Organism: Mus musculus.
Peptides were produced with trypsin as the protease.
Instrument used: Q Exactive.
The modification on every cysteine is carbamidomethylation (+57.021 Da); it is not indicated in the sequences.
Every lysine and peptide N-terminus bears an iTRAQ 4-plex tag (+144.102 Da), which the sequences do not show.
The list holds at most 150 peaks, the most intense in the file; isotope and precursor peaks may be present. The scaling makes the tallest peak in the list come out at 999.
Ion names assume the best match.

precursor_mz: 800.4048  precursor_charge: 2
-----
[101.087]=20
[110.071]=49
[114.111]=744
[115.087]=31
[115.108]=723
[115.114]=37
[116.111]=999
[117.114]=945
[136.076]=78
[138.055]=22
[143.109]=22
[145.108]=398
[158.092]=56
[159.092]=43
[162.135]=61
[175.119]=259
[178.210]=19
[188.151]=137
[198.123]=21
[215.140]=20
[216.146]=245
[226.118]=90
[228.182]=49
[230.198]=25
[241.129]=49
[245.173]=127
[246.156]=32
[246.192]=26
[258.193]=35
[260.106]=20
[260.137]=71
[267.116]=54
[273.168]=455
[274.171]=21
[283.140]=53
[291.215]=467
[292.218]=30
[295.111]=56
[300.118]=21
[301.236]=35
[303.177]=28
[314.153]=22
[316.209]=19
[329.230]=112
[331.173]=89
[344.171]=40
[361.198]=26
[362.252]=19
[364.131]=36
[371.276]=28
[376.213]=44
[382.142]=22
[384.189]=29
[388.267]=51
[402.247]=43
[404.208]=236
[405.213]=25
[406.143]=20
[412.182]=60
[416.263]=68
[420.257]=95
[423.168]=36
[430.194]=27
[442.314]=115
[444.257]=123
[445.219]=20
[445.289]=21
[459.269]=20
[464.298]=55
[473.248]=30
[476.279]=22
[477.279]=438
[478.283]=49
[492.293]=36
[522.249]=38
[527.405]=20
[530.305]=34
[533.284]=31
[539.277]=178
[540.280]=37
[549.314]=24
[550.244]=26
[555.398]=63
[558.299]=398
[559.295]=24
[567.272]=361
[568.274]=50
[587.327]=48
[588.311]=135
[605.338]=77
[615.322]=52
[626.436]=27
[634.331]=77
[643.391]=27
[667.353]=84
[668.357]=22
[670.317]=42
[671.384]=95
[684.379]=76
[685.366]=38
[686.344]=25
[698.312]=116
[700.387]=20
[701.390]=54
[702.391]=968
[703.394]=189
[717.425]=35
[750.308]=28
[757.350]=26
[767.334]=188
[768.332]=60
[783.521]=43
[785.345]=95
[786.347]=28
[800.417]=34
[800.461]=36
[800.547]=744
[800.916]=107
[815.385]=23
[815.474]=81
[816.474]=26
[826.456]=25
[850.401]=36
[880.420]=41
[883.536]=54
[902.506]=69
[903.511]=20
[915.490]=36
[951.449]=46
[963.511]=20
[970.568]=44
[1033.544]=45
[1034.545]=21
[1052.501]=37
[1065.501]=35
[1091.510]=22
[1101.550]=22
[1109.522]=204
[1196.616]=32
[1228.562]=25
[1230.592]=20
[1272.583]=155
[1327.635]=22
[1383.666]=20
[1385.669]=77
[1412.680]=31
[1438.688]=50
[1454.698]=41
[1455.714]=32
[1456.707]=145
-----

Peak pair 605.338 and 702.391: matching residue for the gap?
The interval measures 97.053 and matches proline (P), residue mass 97.053.

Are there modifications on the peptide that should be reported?
Nope.

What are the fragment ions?
reporter ion at 114.111, reporter ion at 115.108, reporter ion at 115.114, reporter ion at 116.111, reporter ion at 117.114, imm(Y) at 136.076, tag ion at 145.108, internal PQ-CO at 198.123, internal PQ at 226.118, a1 at 245.173, internal MY-CO at 267.116, b1 at 273.168, b1 13C at 274.171, internal PQG at 283.140, y1 at 291.215, y1 13C at 292.218, internal MY at 295.111, internal YMS-H2O at 364.131, a2 at 376.213, internal YMS at 382.142, y2-H2O at 402.247, b2 at 404.208, b2 13C at 405.213, internal PQGE at 412.182, y2 at 420.257, y3-H2O at 459.269, y3 at 477.279, y3 13C at 478.283, a3 at 539.277, a3 13C at 540.280, b3-NH3 at 550.244, b3 at 567.272, b3 13C at 568.274, y4-H2O at 587.327, y4-NH3 at 588.311, y4 at 605.338, a4 at 670.317, y5-H2O at 684.379, y5-NH3 at 685.366, b4 at 698.312, y5 at 702.391, y5 13C at 703.394, a5 at 757.350, b5-H2O at 767.334, b5-H2O 13C at 768.332, b5 at 785.345, b5 13C at 786.347, y6 at 815.474, y6 13C at 816.474, b6-H2O at 880.420, y7 at 902.506, y7 13C at 903.511, y8 at 1033.544, y8 13C at 1034.545, y9 at 1196.616

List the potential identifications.
QMYMSLPQGEK
ID confidence: 99%
Other possibilities: none in contention

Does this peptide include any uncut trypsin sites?
None present.

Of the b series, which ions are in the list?
b1, b2, b3, b4 and b5.